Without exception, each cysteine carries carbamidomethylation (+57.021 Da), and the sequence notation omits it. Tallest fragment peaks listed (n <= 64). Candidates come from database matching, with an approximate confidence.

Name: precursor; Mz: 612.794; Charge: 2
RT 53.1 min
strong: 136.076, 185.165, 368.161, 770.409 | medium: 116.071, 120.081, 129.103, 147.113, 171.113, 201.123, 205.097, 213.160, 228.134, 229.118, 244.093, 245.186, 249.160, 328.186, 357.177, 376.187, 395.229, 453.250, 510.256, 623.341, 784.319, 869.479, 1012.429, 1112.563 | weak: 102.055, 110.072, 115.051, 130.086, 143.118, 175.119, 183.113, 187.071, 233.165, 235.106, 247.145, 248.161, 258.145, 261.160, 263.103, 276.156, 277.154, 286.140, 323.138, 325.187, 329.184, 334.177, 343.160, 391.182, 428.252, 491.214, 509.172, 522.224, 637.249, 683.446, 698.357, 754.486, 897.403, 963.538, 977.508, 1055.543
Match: LVDIFDMDEK (99%)
Modifications: none; Elemental formula: C54H85N11O19S; Monoisotopic mass: 1223.5744 Da; Bond coverage: 8 of 9; Protein: Low-affinity Fe(2+) transport protein (FET4, P40988); Location: 307-316; Protein's organism: Saccharomyces cerevisiae; Neutral mass: 1223.573 Da; Cleavage: one end was not made by the enzyme
Marked peaks: 147.113 y1 +K, 276.156 y2 +E, 391.182 y3 +D, 522.224 y4 +M, 637.249 y5 +D, 784.319 y6 +F, 897.403 y7 +I, 1012.429 y8 +D, 213.160 b2 +LV, 328.186 b3 +D, 129.103 y1-18, 130.086 y1-17, 258.145 y2-18, 185.165 a2, 376.187 DIF internal, 491.214 DIFD internal, 509.172 FDMD internal, 102.055 imm E, 120.081 imm F

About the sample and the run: The sample under study is from Saccharomyces cerevisiae. Sample conditions: material: affinity-purified protein complexes from cell lysate; medium: YPD rich medium; time: grown to OD600 1.0; extract: anti-FLAG or IgG bead affinity purification, on-bead trypsin digest. Proteins were subjected to digestion with trypsin. Note that the data were acquired on Q Exactive HF with HCD fragmentation.